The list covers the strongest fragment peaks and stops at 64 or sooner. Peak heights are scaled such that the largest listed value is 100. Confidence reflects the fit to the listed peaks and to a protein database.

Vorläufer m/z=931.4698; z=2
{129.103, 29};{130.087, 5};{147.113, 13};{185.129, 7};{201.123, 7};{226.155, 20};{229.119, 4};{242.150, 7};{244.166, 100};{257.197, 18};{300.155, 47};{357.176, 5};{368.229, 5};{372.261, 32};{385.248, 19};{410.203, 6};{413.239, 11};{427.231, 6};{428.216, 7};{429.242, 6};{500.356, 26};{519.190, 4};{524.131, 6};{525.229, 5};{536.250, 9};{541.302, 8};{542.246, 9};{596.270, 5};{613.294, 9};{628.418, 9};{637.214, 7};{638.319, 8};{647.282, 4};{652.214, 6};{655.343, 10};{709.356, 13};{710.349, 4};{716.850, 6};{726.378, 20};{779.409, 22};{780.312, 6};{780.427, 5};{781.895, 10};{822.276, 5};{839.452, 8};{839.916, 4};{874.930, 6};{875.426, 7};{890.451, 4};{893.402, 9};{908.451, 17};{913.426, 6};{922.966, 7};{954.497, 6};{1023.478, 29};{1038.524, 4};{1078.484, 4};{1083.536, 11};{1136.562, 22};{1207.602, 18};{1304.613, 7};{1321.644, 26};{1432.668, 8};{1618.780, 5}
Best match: IADLQNALDEC(+47.98)QKKPK
Est. probability: 90%
Not ruled out: none in contention
Mods: trioxidation on C11
Molecular formula: C77H132N22O29S
Calculated mass: 1860.9251 Da
Mass error: -0.0 ppm
Explained intensity: 83%
Bonds covered: 15 of 15
Precursor neutral mass: 1860.925 Da
Residues whose order the peaks leave open: none
Identified fragments: 147.113 (y1) | 244.166 (y2) | 372.261 (y3) | 500.356 (y4) | 628.418 (y5) | 779.409 (y6) | 908.451 (y7) | 1023.478 (y8) | 1136.562 (y9) | 1207.602 (y10) | 1321.644 (y11) | 781.895 (y13^2) | 874.930 (y15^2) | 185.129 (b2) | 300.155 (b3) | 413.239 (b4) | 541.302 (b5) | 655.343 (b6) | 726.378 (b7) | 954.497 (b9) | 1083.536 (b10) | 1618.780 (b14) | 129.103 (y1-18) | 130.087 (y1-17) | 226.155 (y2-18) | 1304.613 (y11-17) | 1432.668 (y12-17) | 638.319 (b6-17) | 709.356 (b7-17) | 385.248 (a4) | 922.966 (parent-17^2) | 201.123 (internal-DL-28) | 229.119 (internal-DL) | 242.150 (internal-LQ) | 257.197 (internal-KK) | 357.176 (internal-DLQ) | 427.231 (internal-LQNA) | 428.216 (internal-ADLQ) | 524.131 (internal-DEC(+47.98)Q) | 536.250 (internal-C(+47.98)QKK) | 875.426 (y15^2 isotope)

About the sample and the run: The sample material stems from Segatella baroniae B14. Sample conditions: strain: B14; material: cells; medium: M2-B. Digestion protease: trypsin. The mass spectrometer used was Q Exactive HF, with HCD as the fragmentation method.